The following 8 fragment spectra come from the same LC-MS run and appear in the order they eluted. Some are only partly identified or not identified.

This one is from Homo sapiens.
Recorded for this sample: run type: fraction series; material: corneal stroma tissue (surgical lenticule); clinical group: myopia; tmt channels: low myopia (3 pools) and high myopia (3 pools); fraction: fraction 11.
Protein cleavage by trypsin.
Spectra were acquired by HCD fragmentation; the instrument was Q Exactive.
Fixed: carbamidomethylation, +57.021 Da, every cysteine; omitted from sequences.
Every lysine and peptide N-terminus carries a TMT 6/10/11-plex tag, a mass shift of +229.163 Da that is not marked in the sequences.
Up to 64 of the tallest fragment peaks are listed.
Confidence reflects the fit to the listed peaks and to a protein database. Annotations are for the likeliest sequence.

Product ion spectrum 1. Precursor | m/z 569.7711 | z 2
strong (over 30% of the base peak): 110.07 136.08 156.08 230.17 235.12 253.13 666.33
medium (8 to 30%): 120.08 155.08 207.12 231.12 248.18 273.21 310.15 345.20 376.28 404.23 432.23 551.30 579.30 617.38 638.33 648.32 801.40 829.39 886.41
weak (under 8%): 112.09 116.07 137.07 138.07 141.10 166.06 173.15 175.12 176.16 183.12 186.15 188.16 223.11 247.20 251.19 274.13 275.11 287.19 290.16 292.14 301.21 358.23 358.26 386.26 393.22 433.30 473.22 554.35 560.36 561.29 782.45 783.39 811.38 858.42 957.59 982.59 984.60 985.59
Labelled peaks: 156.08 y1 +H; 253.13 y2 +P; 310.15 y3 +G; 473.22 y4 +Y; 345.20 b1 +D; 432.23 b2 +S; 579.30 b3 +F; 666.33 b4 +S; 829.39 b5 +Y; 886.41 b6 +G; 138.07 y1-H2O; 235.12 y2-H2O; 292.14 y3-H2O; 561.29 b3-H2O; 648.32 b4-H2O; 811.38 b5-H2O; 404.23 a2; 551.30 a3; 638.33 a4; 801.40 a5; 858.42 a6; 155.08 internal GP; 110.07 immonium H; 120.08 immonium F; 136.08 immonium Y; 230.17 intact tag
Putative peptide: DSFSYGPH - near certain
Protein: Keratocan (KERA, O60938)

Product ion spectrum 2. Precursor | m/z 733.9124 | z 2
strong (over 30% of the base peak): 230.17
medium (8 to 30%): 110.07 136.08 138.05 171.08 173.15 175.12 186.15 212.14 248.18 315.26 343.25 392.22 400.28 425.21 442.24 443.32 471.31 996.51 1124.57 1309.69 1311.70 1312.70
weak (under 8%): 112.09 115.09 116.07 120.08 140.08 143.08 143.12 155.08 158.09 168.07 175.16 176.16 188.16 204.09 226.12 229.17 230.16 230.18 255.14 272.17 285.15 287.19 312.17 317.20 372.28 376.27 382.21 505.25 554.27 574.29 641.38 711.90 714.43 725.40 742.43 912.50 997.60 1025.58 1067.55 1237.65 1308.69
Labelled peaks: 175.12 y1 +R; 272.17 y2 +P; 442.24 y4 +P[+15.9949]G; 725.40 y7 +P[+15.9949]GL; 996.51 y10 +P[+15.9949]GT; 1067.55 y11 +A; 1124.57 y12 +G; 343.25 b1 +L; 400.28 b2 +G; 471.31 b3 +A; 641.38 b5 +P[+15.9949]G; 742.43 b6 +T; 912.50 b8 +P[+15.9949]G; 1025.58 b9 +L; 158.09 y1-NH3; 255.14 y2-NH3; 312.17 y3-NH3; 425.21 y4-NH3; 554.27 y12-NH3^2; 315.26 a1; 372.28 a2; 443.32 a3; 714.43 a6; 143.08 internal P[+15.9949]G-CO; 155.08 internal GP; 171.08 internal P[+15.9949]G; 112.09 immonium R-NH3; 230.17 intact tag
Putative peptide: LGAP[+15.9949]GTP[+15.9949]GLP[+15.9949]GPR - likely

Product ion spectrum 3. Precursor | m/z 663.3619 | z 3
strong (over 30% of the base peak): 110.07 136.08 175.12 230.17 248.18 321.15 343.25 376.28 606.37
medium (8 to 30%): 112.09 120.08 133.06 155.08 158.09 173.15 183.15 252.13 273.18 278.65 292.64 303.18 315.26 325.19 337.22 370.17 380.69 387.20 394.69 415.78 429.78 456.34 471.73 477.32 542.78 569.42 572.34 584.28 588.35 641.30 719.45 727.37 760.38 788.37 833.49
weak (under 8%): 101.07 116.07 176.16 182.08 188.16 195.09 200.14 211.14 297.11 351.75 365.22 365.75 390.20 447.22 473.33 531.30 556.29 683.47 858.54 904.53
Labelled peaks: 175.12 y1 +R; 387.20 y3 +PD; 727.37 y7; 542.78 y10^2 +SNR; 343.25 b1 +L; 456.34 b2 +L; 569.42 b3 +I; 904.53 b6 +YGN[+0.9840]; 158.09 y1-NH3; 370.17 y3-NH3; 315.26 a1; 112.09 immonium R-NH3; 136.08 immonium Y; 230.17 intact tag
Putative peptide: LLIYGN[+0.9840]SNRPSGVPDR - likely

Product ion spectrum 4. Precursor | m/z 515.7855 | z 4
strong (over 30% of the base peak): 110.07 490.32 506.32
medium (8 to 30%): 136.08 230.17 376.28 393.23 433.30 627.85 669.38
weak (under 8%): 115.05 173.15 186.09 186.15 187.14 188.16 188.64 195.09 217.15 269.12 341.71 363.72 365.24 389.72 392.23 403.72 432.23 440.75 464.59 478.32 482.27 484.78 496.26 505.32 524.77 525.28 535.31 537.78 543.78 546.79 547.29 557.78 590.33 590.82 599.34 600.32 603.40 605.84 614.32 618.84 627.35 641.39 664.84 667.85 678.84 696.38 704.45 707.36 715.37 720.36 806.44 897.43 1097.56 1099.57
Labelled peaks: 376.28 y1 +K; 188.64 y1^2; 433.30 y2 +G; 217.15 y2^2; 490.32 y3 +G; 603.40 y4 +L; 704.45 y5 +T; 484.78 y7^2 +LE[+21.9819]; 535.31 y8^2 +T; 599.34 y9^2 +Q; 627.85 y10^2 +G; 696.38 y11^2 +H; 464.59 y11^3; 393.23 b1 +Y; 506.32 b2 +L; 669.38 b3 +Y; 806.44 b4 +H; 403.72 b4^2; 432.23 b5^2 +G; 496.26 b6^2 +Q; 546.79 b7^2 +T; 678.84 b9^2 +LE[+21.9819]; 590.33 y9-H2O^2; 590.82 y9-NH3^2; 618.84 y10-H2O^2; 537.78 b7-H2O^2; 720.36 b10-H2O^2; 365.24 a1; 478.32 a2; 641.39 a3; 115.05 internal GG; 186.09 internal GQ; 195.09 internal HG; 110.07 immonium H; 136.08 immonium Y; 230.17 intact tag
Putative peptide: YLYHGQTLETLGGK, carrying a sodium ion in place of a proton (+21.982 Da) at an undetermined site - very likely
Protein: Transforming growth factor-beta-induced protein ig-h3 (TGFBI, Q15582)

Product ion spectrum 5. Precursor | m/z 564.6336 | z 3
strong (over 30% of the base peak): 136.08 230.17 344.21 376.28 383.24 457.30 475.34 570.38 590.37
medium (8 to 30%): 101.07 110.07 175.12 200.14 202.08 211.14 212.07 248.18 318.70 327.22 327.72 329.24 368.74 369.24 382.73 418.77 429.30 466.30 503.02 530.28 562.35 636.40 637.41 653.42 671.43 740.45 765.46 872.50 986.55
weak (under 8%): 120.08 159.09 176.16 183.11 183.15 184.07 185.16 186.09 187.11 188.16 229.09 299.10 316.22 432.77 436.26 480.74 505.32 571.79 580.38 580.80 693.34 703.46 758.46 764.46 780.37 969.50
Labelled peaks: 376.28 y1 +K; 562.35 y2 +W; 344.21 b1 +N; 530.28 b3 +AD; 693.34 b4 +Y; 780.37 b5 +S; 316.22 a1; 136.08 immonium Y; 159.09 immonium W; 230.17 intact tag
Putative peptide: NADYSYSVWK picked at isotope +1 - near certain
Protein: Complement C5 (C5, P01031)

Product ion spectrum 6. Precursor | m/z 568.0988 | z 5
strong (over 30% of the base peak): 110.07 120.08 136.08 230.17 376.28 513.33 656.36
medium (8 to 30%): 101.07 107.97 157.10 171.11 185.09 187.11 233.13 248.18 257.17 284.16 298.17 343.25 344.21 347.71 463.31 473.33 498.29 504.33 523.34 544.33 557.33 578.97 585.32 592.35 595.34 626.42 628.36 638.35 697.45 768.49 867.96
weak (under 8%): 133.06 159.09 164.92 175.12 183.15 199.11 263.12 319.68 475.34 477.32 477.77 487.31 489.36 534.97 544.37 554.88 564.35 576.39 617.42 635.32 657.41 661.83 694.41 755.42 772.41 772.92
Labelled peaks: 376.28 y1 +K; 513.33 y2 +H; 257.17 y2^2; 626.42 y3 +L; 697.45 y4 +A; 768.49 y5 +A; 638.35 y10^2; 867.96 y14^2; 578.97 y14^3; 344.21 b2 +GG; 498.29 b4 +PG; 585.32 b5 +S; 656.36 b6 +A; 755.42 b7 +V; 557.33 a5; 628.36 a6; 157.10 internal SP-CO; 171.11 internal AV; 185.09 internal SP; 187.11 internal VS; 199.11 internal PT; 284.16 internal VSP; 110.07 immonium H; 120.08 immonium F; 136.08 immonium Y; 230.17 intact tag
Putative peptide: GGPGSAVSPYPTFNPSSDVAALHK with a sodium ion in place of a proton (+21.982 Da) (unlocalised) - very likely
Protein: Annexin A1 (ANXA1, P04083)

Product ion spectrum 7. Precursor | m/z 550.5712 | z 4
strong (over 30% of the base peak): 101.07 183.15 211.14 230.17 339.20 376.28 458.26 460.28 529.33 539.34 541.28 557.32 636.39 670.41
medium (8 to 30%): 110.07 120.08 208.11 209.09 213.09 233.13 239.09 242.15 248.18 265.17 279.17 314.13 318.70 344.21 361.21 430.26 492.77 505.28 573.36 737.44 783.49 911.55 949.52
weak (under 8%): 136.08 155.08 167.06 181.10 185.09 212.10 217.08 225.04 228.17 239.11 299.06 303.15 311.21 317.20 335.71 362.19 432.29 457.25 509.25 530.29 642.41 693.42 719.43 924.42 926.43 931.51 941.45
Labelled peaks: 376.28 y1 +K; 539.34 y2 +Y; 636.39 y3 +P; 318.70 y3^2; 737.44 y4 +T; 949.52 y6 +PD; 344.21 b1 +N; 458.26 b2 +N; 557.32 b3 +V; 670.41 b4 +I; 783.49 b5 +L; 911.55 b6 +Q; 719.43 y4-H2O; 931.51 y6-H2O; 530.29 y7-H2O^2; 430.26 a2; 529.33 a3; 642.41 a4; 183.15 internal PL-CO; 185.09 internal PD-CO; 211.14 internal PL; 213.09 internal PD; 217.08 internal DT; 242.15 internal LQ; 314.13 internal PDT; 339.20 internal LQP; 101.07 immonium Q; 136.08 immonium Y; 230.17 intact tag
Putative peptide: NNVILQPLQPDTPYK picked at isotope +1 - near certain
Protein: Collagen alpha-1(XII) chain (COL12A1, Q99715)

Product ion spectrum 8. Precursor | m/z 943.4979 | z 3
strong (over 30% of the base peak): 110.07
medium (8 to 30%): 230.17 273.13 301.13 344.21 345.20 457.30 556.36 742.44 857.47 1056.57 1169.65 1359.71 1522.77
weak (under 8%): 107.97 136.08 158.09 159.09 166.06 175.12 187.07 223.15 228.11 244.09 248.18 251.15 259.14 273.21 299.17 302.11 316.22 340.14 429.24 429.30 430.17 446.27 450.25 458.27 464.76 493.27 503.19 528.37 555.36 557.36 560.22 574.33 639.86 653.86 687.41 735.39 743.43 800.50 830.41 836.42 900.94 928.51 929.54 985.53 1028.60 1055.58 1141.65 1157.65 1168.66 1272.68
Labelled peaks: 175.12 y1 +R; 446.27 y4 +GLT; 574.33 y5 +Q; 687.41 y6 +I; 800.50 y7 +I; 929.54 y8 +E; 1028.60 y9 +V; 1157.65 y10 +E; 1272.68 y11 +D; 1359.71 y12 +S; 1522.77 y13 +Y; 830.41 y14^2 +H; 344.21 b1 +N; 457.30 b2 +L; 556.36 b3 +V; 742.44 b4 +W; 857.47 b5 +N[+0.9840]; 928.51 b6 +A; 985.53 b7 +G; 1056.57 b8 +A; 1169.65 b9 +L; 653.86 b10^2 +H; 735.39 b11^2 +Y; 836.42 b13^2 +SD; 900.94 b14^2 +E; 158.09 y1-NH3; 259.14 y2-NH3; 429.24 y4-NH3; 316.22 a1; 429.30 a2; 528.37 a3; 1141.65 a9; 187.07 internal N[+0.9840]A; 223.15 internal LH-CO; 244.09 internal N[+0.9840]AG; 251.15 internal LH; 273.13 internal HY-CO; 299.17 internal IQG; 301.13 internal HY; 302.11 internal WN[+0.9840]; 430.17 internal WN[+0.9840]AG; 503.19 internal HYSD; 110.07 immonium H; 136.08 immonium Y; 159.09 immonium W; 230.17 intact tag
Putative peptide: NLVWN[+0.9840]AGALHYSDEVEIIQGLTR - near certain
Protein: Collagen alpha-1(VI) chain (COL6A1, P12109)